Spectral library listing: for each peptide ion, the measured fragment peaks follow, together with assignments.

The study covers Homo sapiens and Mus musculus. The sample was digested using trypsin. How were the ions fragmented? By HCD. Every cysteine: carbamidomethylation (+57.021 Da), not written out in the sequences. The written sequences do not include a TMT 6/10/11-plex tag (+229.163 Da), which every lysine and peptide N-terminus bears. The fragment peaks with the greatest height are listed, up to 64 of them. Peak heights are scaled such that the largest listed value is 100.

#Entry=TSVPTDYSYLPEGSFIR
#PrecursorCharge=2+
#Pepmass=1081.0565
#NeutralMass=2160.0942
Mass | RelativeIntensity | assignment
136.075 | 11 | immonium Y
173.149 | 6 | 
175.118 | 25 | y1
176.159 | 8 | 
181.096 | 6 | 
188.159 | 7 | 
226.118 | 12 | 
230.170 | 88 | tag ion
284.123 | 5 | int PEG
287.190 | 11 | 
301.243 | 8 | 
303.222 | 20 | a1
313.150 | 6 | 
314.133 | 9 | int PTD
329.238 | 18 | 
331.217 | 50 | b1
343.254 | 8 | 
353.145 | 5 | 
359.212 | 11 | 
371.154 | 5 | int PEGS
374.221 | 5 | 
376.272 | 5 | 
390.254 | 18 | a2
400.238 | 15 | b2-H2O
418.249 | 100 | b2
442.317 | 5 | 
471.313 | 8 | 
472.300 | 9 | 
489.322 | 57 | a3
499.307 | 9 | b3-H2O
500.209 | 5 | 
515.269 | 5 | 
517.317 | 54 | b3
543.295 | 13 | 
579.323 | 29 | y5
600.355 | 5 | 
624.351 | 8 | 
728.407 | 7 | 
730.376 | 7 | 
788.389 | 9 | y7-NH3
789.402 | 6 | 
792.475 | 9 | 
799.443 | 6 | 
805.417 | 18 | y7
830.440 | 23 | b6
864.492 | 6 | 
900.488 | 5 | y8-H2O
918.501 | 8 | y8
1028.509 | 5 | 
1059.552 | 5 | 
1063.537 | 8 | 
1072.547 | 8 | 
1114.620 | 6 | 
1243.573 | 7 | 
1244.614 | 5 | 
1331.656 | 22 | y11
1332.656 | 42 | 
1357.685 | 7 | 
1447.691 | 6 | 
1627.781 | 6 | 
1644.775 | 18 | y14
1645.777 | 65 | 
1831.868 | 8 | 
1932.943 | 6 | 
Confidence in the match: 0.99

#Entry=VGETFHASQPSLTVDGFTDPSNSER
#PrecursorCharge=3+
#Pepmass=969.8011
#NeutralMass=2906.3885
Mass | RelativeIntensity | assignment
110.071 | 27 | immonium H
120.080 | 4 | immonium F
157.096 | 2 | int PS-CO
167.081 | 3 | int PS-H2O
175.118 | 8 | y1
185.092 | 5 | int PS
209.103 | 4 | int HA
230.169 | 12 | tag ion
280.165 | 4 | 
301.244 | 3 | a1
329.238 | 3 | b1
376.274 | 5 | 
381.213 | 5 | 
391.193 | 3 | y3
399.223 | 4 | int PSLT
436.744 | 11 | 
450.742 | 32 | b6²⁺
486.261 | 16 | b7²⁺
488.208 | 2 | y4-NH3
515.210 | 3 | int PSNSE
515.302 | 9 | b3
515.775 | 3 | 
520.772 | 16 | b8-H2O²⁺
529.283 | 4 | 
529.778 | 15 | b8²⁺
538.290 | 8 | 
570.803 | 4 | 
579.810 | 4 | 
584.800 | 12 | b9-H2O²⁺
588.354 | 3 | a4
593.806 | 12 | b9²⁺
598.338 | 3 | b4-H2O
616.350 | 21 | b4
629.288 | 2 | 
631.396 | 3 | 
671.307 | 5 | y6-H2O
672.297 | 9 | y6-NH3
676.841 | 4 | b11-H2O²⁺
677.344 | 4 | b11-H2O²⁺ isotope
688.420 | 8 | 
689.218 | 2 | 
689.321 | 100 | y6
719.389 | 3 | 
735.423 | 13 | a5
745.406 | 5 | b5-H2O
763.418 | 52 | b5
784.412 | 3 | 
804.355 | 2 | y7
840.368 | 2 | 
872.483 | 7 | a6
900.474 | 12 | b6
905.397 | 3 | y8
921.512 | 3 | 
971.515 | 8 | b7
1030.538 | 2 | 
1058.550 | 5 | b8
1075.572 | 2 | 
1109.484 | 15 | y10
1158.603 | 2 | a9
1186.608 | 7 | b9
1224.515 | 8 | y11
1323.578 | 5 | y12
1424.622 | 4 | y13
1721.787 | 5 | y16
Confidence in the match: 0.99

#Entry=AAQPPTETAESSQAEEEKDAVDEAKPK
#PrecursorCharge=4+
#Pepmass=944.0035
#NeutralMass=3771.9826
Mass | RelativeIntensity | assignment
122.920 | 3 | 
135.383 | 3 | 
149.292 | 7 | 
149.302 | 3 | 
171.112 | 5 | int AV
176.159 | 6 | 
188.159 | 7 | 
215.678 | 4 | 
230.170 | 65 | tag ion
235.483 | 4 | 
248.181 | 5 | 
265.812 | 3 | 
273.212 | 7 | a1
299.181 | 5 | 
301.206 | 15 | b1
344.250 | 5 | a2
359.569 | 4 | 
372.244 | 27 | b2
376.278 | 11 | y1
389.272 | 6 | 
398.233 | 5 | 
425.200 | 8 | int PPTE
451.314 | 9 | y4²⁺
472.309 | 20 | a3
473.327 | 48 | y2
499.300 | 4 | 
500.302 | 100 | b3
504.274 | 4 | 
515.836 | 17 | y5²⁺
658.394 | 9 | y8²⁺
726.332 | 4 | 
795.451 | 6 | b6
835.437 | 4 | 
892.464 | 5 | 
911.173 | 12 | 
924.485 | 8 | b7
946.019 | 4 | 
959.060 | 6 | y11²⁺
1025.532 | 7 | b8
1086.581 | 7 | 
1088.106 | 10 | y13²⁺
1092.232 | 8 | 
1096.566 | 6 | b9
1123.630 | 8 | y14²⁺
1206.646 | 5 | 
1231.670 | 6 | 
1274.677 | 6 | y17²⁺
1275.197 | 8 | 
1315.766 | 6 | 
Confidence in the match: 0.99

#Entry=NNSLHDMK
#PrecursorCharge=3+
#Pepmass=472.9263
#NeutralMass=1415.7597
Mass | RelativeIntensity | assignment
110.071 | 86 | immonium H
158.092 | 3 | 
173.149 | 3 | 
175.119 | 7 | 
176.159 | 3 | 
181.108 | 6 | 
188.159 | 3 | 
230.170 | 57 | tag ion
241.631 | 3 | 
248.180 | 4 | 
250.145 | 4 | 
253.093 | 21 | int HD
259.149 | 10 | 
264.142 | 6 | 
273.149 | 3 | 
331.217 | 3 | 
344.213 | 16 | b1
353.109 | 6 | 
359.212 | 4 | 
365.703 | 3 | 
366.122 | 2 | 
376.226 | 2 | 
376.275 | 49 | y1
380.204 | 23 | y4²⁺
384.221 | 5 | 
386.261 | 2 | 
398.219 | 6 | b5²⁺
419.739 | 3 | 
423.234 | 2 | 
430.261 | 7 | a2
455.732 | 16 | b6²⁺
458.255 | 48 | b2
464.305 | 5 | 
465.331 | 8 | 
488.255 | 6 | 
507.315 | 69 | y2
515.277 | 3 | 
517.293 | 35 | a3
522.303 | 8 | 
527.277 | 15 | b3-H2O
528.272 | 5 | 
529.852 | 3 | 
530.337 | 3 | 
544.292 | 3 | 
545.287 | 100 | b3
593.340 | 11 | 
594.370 | 3 | 
604.328 | 3 | y3-H2O
612.367 | 3 | 
613.353 | 3 | 
621.373 | 3 | 
622.342 | 76 | y3
629.890 | 8 | 
630.382 | 54 | 
630.892 | 15 | 
640.360 | 7 | b4-H2O
641.351 | 3 | b4-NH3
658.370 | 55 | b4
759.400 | 17 | y4
772.525 | 3 | 
788.462 | 2 | 
910.454 | 3 | b6
1102.643 | 4 | 
1106.669 | 3 | 
Confidence in the match: 0.99

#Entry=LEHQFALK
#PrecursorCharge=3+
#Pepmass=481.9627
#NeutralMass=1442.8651
Mass | RelativeIntensity | assignment
110.071 | 52 | immonium H
120.080 | 14 | immonium F
136.075 | 4 | 
175.118 | 10 | 
176.159 | 3 | 
188.159 | 3 | 
201.122 | 3 | 
226.118 | 3 | 
230.128 | 5 | 
230.170 | 52 | tag ion
231.112 | 8 | 
248.139 | 5 | 
248.180 | 10 | 
270.178 | 13 | 
282.180 | 3 | 
282.651 | 3 | 
284.176 | 9 | 
291.183 | 12 | 
305.182 | 21 | b3²⁺
313.694 | 53 | 
315.259 | 13 | a1
343.254 | 27 | b1
355.213 | 11 | 
360.701 | 4 | b4-NH3²⁺
361.189 | 3 | 
369.210 | 52 | b4²⁺
375.228 | 4 | 
375.730 | 9 | 
376.275 | 70 | y1
384.235 | 4 | 
384.736 | 7 | 
409.259 | 4 | 
412.275 | 3 | 
420.233 | 16 | 
428.746 | 6 | 
430.286 | 16 | 
434.234 | 4 | b5-NH3²⁺
442.744 | 4 | b5²⁺
443.246 | 6 | 
444.301 | 17 | a2
466.240 | 4 | 
469.275 | 3 | 
469.771 | 4 | 
472.296 | 100 | b2
476.287 | 3 | parent-NH3³⁺
476.621 | 9 | 
489.359 | 55 | y2
539.349 | 5 | 
546.268 | 4 | 
559.359 | 3 | 
560.396 | 57 | y3
563.292 | 17 | 
567.344 | 16 | 
581.360 | 24 | a3
609.355 | 67 | b3
658.424 | 5 | 
676.373 | 3 | 
707.464 | 29 | y4
709.456 | 3 | 
737.412 | 6 | b4
757.496 | 3 | 
763.409 | 5 | 
764.411 | 9 | 
818.494 | 5 | y5-NH3
Confidence in the match: 0.99

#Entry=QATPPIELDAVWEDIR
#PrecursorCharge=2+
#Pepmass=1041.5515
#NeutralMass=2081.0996
Mass | RelativeIntensity | assignment
175.118 | 9 | y1
187.144 | 3 | 
215.138 | 4 | 
230.170 | 21 | tag ion
242.149 | 5 | 
268.165 | 4 | 
287.135 | 5 | 
288.202 | 42 | y2
314.172 | 3 | 
330.234 | 13 | a1
355.194 | 3 | 
358.228 | 29 | b1
376.275 | 13 | 
401.271 | 6 | a2
403.228 | 3 | y3
416.234 | 8 | 
419.716 | 11 | 
429.265 | 25 | b2
437.240 | 5 | int PPIE
457.296 | 6 | 
470.241 | 8 | 
475.232 | 3 | 
484.237 | 59 | 
486.288 | 9 | 
501.321 | 3 | 
502.320 | 10 | a3
512.301 | 5 | b3-H2O
519.774 | 15 | 
524.765 | 6 | 
529.317 | 8 | 
530.313 | 34 | b3
533.771 | 50 | 
560.285 | 5 | 
569.289 | 51 | 
594.357 | 7 | 
619.814 | 8 | 
624.806 | 5 | 
633.811 | 100 | 
665.349 | 6 | int PPIELD
681.345 | 3 | 
690.352 | 26 | 
709.380 | 9 | 
718.351 | 4 | y5
736.386 | 3 | 
776.902 | 4 | y13²⁺
835.448 | 3 | 
838.426 | 5 | 
869.455 | 3 | 
888.455 | 21 | y7
966.531 | 3 | 
967.466 | 14 | 
1003.482 | 3 | y8
1038.539 | 3 | 
1066.533 | 11 | 
1116.555 | 4 | 
1137.567 | 7 | 
1265.619 | 5 | 
1266.611 | 16 | 
1379.692 | 9 | 
1455.736 | 5 | y12
1552.791 | 20 | y13
1653.811 | 3 | 
1724.867 | 5 | y15
1924.976 | 4 | 
Confidence in the match: 0.99